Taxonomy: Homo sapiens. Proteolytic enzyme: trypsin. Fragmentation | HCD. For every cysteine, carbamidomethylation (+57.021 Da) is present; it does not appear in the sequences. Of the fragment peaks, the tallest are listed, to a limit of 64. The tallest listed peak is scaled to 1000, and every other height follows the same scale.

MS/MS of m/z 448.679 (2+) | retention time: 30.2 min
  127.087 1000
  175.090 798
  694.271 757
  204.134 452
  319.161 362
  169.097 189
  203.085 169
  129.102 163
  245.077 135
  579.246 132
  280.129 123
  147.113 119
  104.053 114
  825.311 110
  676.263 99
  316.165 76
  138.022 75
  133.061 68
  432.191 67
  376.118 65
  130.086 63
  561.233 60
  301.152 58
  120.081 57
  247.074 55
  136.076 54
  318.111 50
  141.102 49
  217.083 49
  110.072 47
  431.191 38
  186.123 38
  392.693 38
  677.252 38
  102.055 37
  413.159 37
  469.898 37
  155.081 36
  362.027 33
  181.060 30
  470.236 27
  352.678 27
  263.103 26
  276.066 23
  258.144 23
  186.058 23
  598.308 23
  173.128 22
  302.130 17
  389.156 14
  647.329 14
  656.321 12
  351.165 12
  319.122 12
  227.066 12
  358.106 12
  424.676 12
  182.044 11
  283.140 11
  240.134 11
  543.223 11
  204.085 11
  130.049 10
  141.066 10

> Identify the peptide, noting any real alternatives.
AMDEMN[+0.9840]GK
Estimated probability: 99%

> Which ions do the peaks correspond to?
Imm-E 102.055
Imm-M 104.053
y1-18 129.102
y1-17 130.086
y1 147.113
a2 175.090
y2-18 186.123
b2 203.085
y2 204.134
internal-DE-28 217.083
internal-DE-18 227.066
internal-DE 245.077
internal-MD 247.074
y3-18 301.152
b3 318.111
y3 319.161
internal-MDE-18 358.106
internal-MDE 376.118
y7(2+) 413.159
y4-18 432.191
y5-18 561.233
y5 579.246
y6-18 676.263
y6 694.271
y7 825.311

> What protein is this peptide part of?
Heterogeneous nuclear ribonucleoprotein R (HNRNPR, O43390), residues 390 to 397.

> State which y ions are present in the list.
y1, y2, y3, y5, y6 and y7.

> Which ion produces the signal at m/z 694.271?
m/z 694.271 is labelled y6, which refers to the last 6 residues (DEMNGK), charge 1+.

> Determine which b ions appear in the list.
b2 and b3.